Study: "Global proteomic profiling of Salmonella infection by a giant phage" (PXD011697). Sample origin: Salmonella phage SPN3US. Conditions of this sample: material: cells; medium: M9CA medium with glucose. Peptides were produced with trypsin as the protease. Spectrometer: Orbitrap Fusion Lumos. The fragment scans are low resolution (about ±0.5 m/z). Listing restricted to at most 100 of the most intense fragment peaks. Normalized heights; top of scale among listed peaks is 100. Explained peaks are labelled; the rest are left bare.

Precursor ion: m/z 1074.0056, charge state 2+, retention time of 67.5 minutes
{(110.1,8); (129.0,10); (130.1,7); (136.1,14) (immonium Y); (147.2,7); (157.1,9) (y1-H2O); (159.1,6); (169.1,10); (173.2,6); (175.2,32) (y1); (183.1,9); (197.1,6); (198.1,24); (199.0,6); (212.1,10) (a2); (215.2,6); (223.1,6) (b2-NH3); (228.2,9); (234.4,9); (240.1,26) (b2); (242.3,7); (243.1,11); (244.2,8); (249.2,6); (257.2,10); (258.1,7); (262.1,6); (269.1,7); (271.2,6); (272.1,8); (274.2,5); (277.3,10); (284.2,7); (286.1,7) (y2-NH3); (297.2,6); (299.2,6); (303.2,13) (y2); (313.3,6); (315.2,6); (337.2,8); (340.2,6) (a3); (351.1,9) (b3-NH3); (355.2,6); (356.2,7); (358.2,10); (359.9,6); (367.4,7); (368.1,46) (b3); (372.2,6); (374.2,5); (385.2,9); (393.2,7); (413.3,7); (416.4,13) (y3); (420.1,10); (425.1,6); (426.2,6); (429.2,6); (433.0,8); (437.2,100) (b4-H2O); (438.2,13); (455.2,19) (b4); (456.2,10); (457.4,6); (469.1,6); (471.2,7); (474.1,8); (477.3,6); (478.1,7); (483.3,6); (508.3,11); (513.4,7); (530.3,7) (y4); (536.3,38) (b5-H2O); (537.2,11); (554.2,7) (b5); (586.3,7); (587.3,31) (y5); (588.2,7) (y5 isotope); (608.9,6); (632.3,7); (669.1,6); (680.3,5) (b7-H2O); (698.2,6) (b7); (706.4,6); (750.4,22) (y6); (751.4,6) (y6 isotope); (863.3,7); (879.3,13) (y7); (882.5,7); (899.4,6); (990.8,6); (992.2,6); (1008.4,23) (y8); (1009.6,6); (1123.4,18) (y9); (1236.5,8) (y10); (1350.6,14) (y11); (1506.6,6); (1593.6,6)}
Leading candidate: [Gln->pyro-Glu]-QQQSVSGVNLDEEYGNLQR - 99%
PTMs: cyclisation to pyroglutamate on the N-terminus; Monoisotopic mass: 2145.9927 Da; Matched intensity: 49%; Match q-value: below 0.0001; Observed mass: 2145.997 Da; Order not fixed by the main ion series: Q1-Q2, S6-G7